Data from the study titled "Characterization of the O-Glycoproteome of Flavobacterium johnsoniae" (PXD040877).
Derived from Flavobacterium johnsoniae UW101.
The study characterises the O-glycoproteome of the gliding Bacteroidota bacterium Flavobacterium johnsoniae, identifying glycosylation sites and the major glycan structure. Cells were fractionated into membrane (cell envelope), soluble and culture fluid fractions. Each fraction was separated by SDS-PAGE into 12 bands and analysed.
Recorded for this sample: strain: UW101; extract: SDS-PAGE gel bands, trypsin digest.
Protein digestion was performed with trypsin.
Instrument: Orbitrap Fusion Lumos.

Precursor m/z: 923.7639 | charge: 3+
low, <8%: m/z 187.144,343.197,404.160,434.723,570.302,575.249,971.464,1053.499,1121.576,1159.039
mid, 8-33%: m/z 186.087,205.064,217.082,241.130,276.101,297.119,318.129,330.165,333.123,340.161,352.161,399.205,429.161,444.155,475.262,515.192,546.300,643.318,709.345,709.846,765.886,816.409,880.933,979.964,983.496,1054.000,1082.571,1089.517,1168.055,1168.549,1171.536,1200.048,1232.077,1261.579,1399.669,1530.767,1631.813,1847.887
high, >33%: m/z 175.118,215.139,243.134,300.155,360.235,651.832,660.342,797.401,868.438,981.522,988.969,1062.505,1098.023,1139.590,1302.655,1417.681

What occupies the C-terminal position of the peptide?
Arginine (R)

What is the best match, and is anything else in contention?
{"IEGAGM[Oxidation]AFESETIDYGTIAHNADGKR": "high"}

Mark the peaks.
175.118: y1
186.087: int NA
205.064: int GM[Oxidation]
215.139: a2
217.082: int ES
243.134: b2
276.101: int AGM[Oxidation]
300.155: b3
318.129: int SET
330.165: int TID
333.123: int GAGM[Oxidation]
343.197: int GTIA
360.235: y3
399.205: y7++
434.723: y8++
475.262: y4
546.300: y5
570.302: y11++
575.249: b6
643.318: y6-NH3
651.832: y12++
660.342: y6
709.345: y13++
709.846: y13++ iso1
765.886: y14++
797.401: y7
816.409: y15++
868.438: y8
880.933: y16++
979.964: y18-H2O++
981.522: y9
988.969: y18++
1053.499: y19-H2O++
1054.000: y19-H2O++ iso1
1062.505: y19++
1082.571: y10
1089.517: y20-NH3++
1098.023: y20++
1121.576: y11-H2O
1139.590: y11
1168.055: y22-CH4SO++
1168.549: y22-CH4SO++ iso1
1171.536: y21++
1200.048: y22++
1302.655: y12
1399.669: y13-H2O
1417.681: y13
1530.767: y14
1631.813: y15
1847.887: y17

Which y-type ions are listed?
y1, y3, y4, y5, y6, y7, y8, y9, y10, y11, y12, y13, y14, y15, y16, y17, y18, y19, y20, y21 and y22.